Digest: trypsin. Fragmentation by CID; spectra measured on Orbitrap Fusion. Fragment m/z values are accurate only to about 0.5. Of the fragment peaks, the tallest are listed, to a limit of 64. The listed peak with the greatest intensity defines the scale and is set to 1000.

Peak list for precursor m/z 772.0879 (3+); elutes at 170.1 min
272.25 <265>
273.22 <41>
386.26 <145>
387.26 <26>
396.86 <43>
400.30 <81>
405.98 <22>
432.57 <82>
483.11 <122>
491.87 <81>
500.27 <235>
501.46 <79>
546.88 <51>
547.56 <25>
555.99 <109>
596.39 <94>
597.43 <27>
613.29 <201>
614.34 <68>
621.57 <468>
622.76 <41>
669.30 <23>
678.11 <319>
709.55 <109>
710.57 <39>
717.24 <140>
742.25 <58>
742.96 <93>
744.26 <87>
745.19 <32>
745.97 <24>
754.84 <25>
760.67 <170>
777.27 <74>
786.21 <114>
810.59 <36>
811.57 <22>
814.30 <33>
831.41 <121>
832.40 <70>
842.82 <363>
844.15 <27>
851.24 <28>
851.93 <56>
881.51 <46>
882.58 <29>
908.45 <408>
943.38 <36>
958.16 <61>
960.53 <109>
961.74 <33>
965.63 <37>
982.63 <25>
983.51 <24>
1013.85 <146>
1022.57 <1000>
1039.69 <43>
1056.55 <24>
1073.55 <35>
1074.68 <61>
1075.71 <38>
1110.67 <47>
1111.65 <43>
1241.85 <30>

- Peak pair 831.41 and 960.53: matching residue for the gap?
  The two peaks differ by 129.12; this matches glutamate (E), residue mass 129.04.

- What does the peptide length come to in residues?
  19 amino acid residues.

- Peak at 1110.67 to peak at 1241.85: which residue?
  It works out to 131.18, which fits methionine (M) (residue mass 131.04).

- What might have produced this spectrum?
  [TMT6plex]-GIPVITATQMLESMINNPR [0.99]

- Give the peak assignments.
  272.25: y2
386.26: y3
387.26: y3 13C
400.30: b2
491.87: b8^2
500.27: y4
501.46: y4 13C
546.88: b9-18^2
555.99: b9^2
596.39: b4
597.43: b4 13C
613.29: y5
614.34: y5 13C
621.57: b10^2
678.11: b11^2
709.55: b5
710.57: b5 13C
717.24: y12^2
786.21: b13^2
810.59: b6
811.57: b6 13C
831.41: y7
832.40: y7 13C
842.82: b14-18^2
881.51: b7
882.58: b7 13C
908.45: b15^2
958.16: y17^2
960.53: y8
982.63: b8
1056.55: y9-17
1073.55: y9
1110.67: b9
1241.85: b10

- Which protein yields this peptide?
  Pyruvate kinase (PAPYR_3216, A0ABQ8UQ29), residues 277 to 295; it is shared, with other genes numbering 1.

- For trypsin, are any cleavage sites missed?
  Missed sites: 0.

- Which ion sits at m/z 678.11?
  Peak at m/z 678.11, assigned b11^2: the first 11 residues (GIPVITATQML), charge 2+.

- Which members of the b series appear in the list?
  b2, b4, b5, b6, b7, b8, b9, b10, b11, b13 and b15.